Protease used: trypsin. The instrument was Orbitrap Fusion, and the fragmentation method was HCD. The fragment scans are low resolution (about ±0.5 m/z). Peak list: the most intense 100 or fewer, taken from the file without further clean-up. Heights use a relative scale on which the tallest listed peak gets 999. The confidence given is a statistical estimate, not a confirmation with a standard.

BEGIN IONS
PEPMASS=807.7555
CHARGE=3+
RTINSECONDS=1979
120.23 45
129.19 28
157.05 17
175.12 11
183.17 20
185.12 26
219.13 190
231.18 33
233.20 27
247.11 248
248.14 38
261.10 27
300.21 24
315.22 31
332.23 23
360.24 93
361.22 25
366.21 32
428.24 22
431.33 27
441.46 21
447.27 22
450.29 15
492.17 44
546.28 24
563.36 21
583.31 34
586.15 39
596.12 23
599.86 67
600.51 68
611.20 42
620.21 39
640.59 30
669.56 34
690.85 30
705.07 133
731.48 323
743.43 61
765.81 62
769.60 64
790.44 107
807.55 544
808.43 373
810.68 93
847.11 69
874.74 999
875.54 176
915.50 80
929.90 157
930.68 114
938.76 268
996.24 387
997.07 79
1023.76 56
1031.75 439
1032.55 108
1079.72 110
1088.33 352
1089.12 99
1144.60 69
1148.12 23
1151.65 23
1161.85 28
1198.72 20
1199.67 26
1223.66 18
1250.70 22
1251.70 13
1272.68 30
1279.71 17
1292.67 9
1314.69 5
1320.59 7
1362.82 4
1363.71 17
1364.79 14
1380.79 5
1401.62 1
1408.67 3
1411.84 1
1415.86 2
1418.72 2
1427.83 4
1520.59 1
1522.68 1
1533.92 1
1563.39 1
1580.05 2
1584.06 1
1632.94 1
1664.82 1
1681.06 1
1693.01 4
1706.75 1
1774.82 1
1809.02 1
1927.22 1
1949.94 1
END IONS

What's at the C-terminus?
Lysine, K.

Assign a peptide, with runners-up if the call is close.
VFLADQPIEAPEEPRRNPQSK [0.99]

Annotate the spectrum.
imm. F = 120.23 | y1-H2O = 129.19 | a2 = 219.13 | b2 = 247.11 | a3 = 332.23 | b3 = 360.24 | b3 isotope = 361.22 | b4 = 431.33 | b5 = 546.28 | y11^2 = 669.56 | y12^2 = 705.07 | a7 = 743.43 | y13^2 = 769.60 | b15^2 = 847.11 | y15^2 = 874.74 | y16-H2O^2 or y16-NH3^2 = 929.90 | y16^2 = 938.76 | y17^2 = 996.24 | y18^2 = 1031.75 | y19^2 = 1088.33 | y20^2 = 1161.85

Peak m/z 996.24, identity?
mz=996.24; ion=y17^2; description=the last 17 residues (DQPIEAPEEPRRNPQSK), charge 2+

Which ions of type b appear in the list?
b2, b3, b4, b5 and b15.

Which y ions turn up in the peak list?
y11, y12, y13, y15, y16, y17, y18, y19 and y20.